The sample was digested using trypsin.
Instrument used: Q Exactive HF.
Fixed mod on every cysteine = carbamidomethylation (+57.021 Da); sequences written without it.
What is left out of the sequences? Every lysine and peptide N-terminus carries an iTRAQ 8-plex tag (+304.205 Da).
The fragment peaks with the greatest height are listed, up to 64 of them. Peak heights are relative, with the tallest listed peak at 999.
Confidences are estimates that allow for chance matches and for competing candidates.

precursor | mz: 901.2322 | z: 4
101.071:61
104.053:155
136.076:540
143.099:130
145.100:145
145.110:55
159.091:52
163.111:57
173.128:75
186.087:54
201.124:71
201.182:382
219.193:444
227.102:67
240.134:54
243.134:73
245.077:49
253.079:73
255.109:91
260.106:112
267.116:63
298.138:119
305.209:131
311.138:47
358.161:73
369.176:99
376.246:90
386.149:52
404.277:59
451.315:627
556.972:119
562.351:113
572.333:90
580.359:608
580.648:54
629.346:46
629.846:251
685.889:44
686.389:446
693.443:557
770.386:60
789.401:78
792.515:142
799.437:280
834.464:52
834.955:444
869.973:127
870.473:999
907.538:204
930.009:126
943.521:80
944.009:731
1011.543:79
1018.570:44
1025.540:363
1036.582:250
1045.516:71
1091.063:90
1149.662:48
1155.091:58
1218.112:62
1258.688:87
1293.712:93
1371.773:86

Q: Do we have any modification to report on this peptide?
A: No reportable modification.

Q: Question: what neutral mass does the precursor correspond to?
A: M = (m/z − 1.00728) × 4 = 3600.900 Da.

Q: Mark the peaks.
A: 870.473 is b11++; 944.009 is b12++; 451.315 is y1; 580.359 is y2; 693.443 is y3; 136.076 is immonium Y; 686.389 is b7++; 834.955 is b10++; 1025.540 is b13++; 799.437 is b9++; 629.846 is b6++; 1036.582 is y6; 907.538 is y5; 104.053 is immonium M; 792.515 is y4; 305.209 is tag ion; 298.138 is internal PEA; 562.351 is y2-H2O; 260.106 is internal MQ; 369.176 is internal PEAA; 1293.712 is y9; 1091.063 is b14++; 376.246 is b1; 572.333 is b5++; 1258.688 is b6; 1371.773 is b7; 173.128 is internal SI-CO; 243.134 is internal IE; 358.161 is internal IED; 201.124 is internal SI; 227.102 is internal PE; 1218.112 is b17-H2O++; 101.071 is immonium Q; 1155.091 is b15++; 186.087 is internal QG; 245.077 is internal ED; 1149.662 is y7; 311.138 is internal FY; 1018.570 is y6-H2O

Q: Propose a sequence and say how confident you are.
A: AGKYDDLPEAAFYMQGSIEDVIEK
Confidence: 99%

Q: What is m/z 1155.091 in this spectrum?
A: The peak at m/z 1155.091 is the ion b15++, which here means the first 15 residues (AGKYDDLPEAAFYMQ), charge 2+.

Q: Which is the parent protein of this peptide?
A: ATP synthase subunit beta (D2CNK5), residues 493 to 516 (shared; other genes: 1).

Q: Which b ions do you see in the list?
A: b1, b5, b6, b7, b9, b10, b11, b12, b13, b14 and b15.

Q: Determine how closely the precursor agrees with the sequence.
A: The error is +5.7 ppm, given a calculated m/z of 901.2270.